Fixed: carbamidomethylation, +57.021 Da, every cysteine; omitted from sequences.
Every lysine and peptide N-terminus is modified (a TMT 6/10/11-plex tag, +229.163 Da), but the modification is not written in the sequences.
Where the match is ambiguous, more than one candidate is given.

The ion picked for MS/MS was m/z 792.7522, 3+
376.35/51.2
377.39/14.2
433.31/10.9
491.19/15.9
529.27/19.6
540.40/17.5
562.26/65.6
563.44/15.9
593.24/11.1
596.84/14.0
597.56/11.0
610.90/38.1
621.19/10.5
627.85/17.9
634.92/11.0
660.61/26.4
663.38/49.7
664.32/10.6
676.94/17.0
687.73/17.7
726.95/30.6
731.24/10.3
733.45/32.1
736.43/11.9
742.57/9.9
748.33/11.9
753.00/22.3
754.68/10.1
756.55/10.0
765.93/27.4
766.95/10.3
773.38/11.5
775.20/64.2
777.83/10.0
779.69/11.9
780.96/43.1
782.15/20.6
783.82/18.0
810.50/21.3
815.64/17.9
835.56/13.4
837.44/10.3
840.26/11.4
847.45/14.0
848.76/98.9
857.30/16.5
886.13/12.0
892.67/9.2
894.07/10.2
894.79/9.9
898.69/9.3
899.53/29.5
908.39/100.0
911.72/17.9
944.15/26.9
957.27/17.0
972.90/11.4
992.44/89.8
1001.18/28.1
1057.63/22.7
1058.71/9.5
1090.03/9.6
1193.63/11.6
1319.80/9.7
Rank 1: FPFSENQICLTFTWK
Match confidence: firm, 99%
Mods: only the fixed ones; Chemical formula: C107[13C]8H168N22[15N]2O28S; Monoisotopic mass: 2375.2390 Da; Share of listed intensity explained: 41%; Backbone bonds with an ion: 9 of 14; From protein: Programmed cell death 6-interacting protein (PDCD6IP, Q8WUM4); Position in protein: 82-96; Organism: Homo sapiens; Precursor neutral mass: 2375.235 Da; Residues the ladder does not order: F1-E5, N6-Q7
Assignments: 376.35 y1; 562.26 y2; 663.38 y3; 810.50 y4; 837.44 b5; 540.40 b7 2+; 596.84 b8 2+; 676.94 b9 2+; 733.45 b10 2+; 783.82 b11 2+; 908.39 b13 2+; 775.20 b11-H2O 2+; 848.76 b12-H2O 2+; 377.39 y1 isotope; 563.44 y2 isotope; 664.32 y3 isotope

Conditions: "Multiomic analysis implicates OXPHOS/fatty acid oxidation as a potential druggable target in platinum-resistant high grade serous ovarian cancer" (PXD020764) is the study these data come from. Species of origin: Homo sapiens. Recorded for this sample: material: cells; health: high grade serous ovarian cancer; extract: acetyl-lysine peptide enrichment (acetylome); multiplexed conditions: cell line pairs (platinum-sensitive and resistant), carboplatin 8 h, 24 h or vehicle, plus bridge channel. The digestion used trypsin. Fragmentation by CID; spectra measured on Orbitrap Fusion. Expect fragment mass errors of up to 0.5 m/z.